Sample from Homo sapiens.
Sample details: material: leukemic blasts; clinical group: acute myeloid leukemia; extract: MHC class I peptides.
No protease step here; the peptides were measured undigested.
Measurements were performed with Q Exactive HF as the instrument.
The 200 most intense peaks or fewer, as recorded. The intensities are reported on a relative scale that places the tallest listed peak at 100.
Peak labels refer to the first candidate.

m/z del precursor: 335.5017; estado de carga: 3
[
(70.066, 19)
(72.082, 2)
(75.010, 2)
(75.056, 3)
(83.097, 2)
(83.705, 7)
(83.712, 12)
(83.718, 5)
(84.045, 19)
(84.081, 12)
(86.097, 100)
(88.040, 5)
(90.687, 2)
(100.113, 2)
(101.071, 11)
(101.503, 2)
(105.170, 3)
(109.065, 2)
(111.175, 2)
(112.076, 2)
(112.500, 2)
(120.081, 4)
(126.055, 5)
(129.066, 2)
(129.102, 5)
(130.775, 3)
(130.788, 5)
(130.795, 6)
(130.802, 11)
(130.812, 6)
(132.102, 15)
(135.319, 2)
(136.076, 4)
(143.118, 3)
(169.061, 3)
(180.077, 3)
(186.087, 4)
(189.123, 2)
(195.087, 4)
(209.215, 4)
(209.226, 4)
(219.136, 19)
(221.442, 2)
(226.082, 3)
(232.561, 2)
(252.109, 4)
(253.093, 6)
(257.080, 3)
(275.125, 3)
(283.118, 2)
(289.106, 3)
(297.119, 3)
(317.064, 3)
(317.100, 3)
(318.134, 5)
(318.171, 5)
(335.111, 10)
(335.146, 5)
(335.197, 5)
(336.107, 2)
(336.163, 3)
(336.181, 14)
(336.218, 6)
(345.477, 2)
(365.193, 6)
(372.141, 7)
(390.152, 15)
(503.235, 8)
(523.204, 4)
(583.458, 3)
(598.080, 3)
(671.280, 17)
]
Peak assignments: 132.102 is y1, 189.123 is y2, 253.093 is b2, 390.152 is b3, 503.235 is b4, 372.141 is b3-H2O, 88.040 is a1, 84.045 is immonium Q-NH3, 86.097 is immonium L/I, 101.071 is immonium Q
Proposed sequence: DHHIQGQGL - almost certain
Modifications: none
Calculated mass: 1003.4835 Da
Precursor mass error: -0.3 ppm
Intensity explained: 39%
Bond coverage: 5 of 8
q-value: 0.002
Protein's organism: Homo sapiens
Precursor neutral mass: 1003.483 Da
Residues whose order the peaks leave open: D1-H2, Q5-Q7